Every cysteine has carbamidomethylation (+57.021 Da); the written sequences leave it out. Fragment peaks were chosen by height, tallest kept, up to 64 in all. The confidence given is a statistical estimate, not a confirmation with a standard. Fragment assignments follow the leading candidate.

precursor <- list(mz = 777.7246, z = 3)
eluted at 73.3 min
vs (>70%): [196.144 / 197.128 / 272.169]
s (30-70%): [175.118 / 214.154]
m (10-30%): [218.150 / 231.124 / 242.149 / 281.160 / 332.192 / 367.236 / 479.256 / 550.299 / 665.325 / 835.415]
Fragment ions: y2 +AK at 218.150, y3 +N at 332.192, y4 +F at 479.256, y5 +A at 550.299, y6 +D at 665.325, b2 +QL at 242.149, b3-18 at 281.160, a2 at 214.154
Top candidate: QLGITEKHEIESMGIDAFNAK
Reliability: 0.90
Modifications: none
Chemical formula: C101H163N27O34S
Mass error: -2.4 ppm
Explained intensity: 36%
Bonds covered: 6 of 20
Neutral mass: 2330.152 Da

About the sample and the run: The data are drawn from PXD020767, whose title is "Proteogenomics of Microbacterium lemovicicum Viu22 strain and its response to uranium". This one is from Microbacterium sp. LEw-1055. The protein sample was treated with trypsin for digestion. Mass spectrometer used: Q Exactive HF.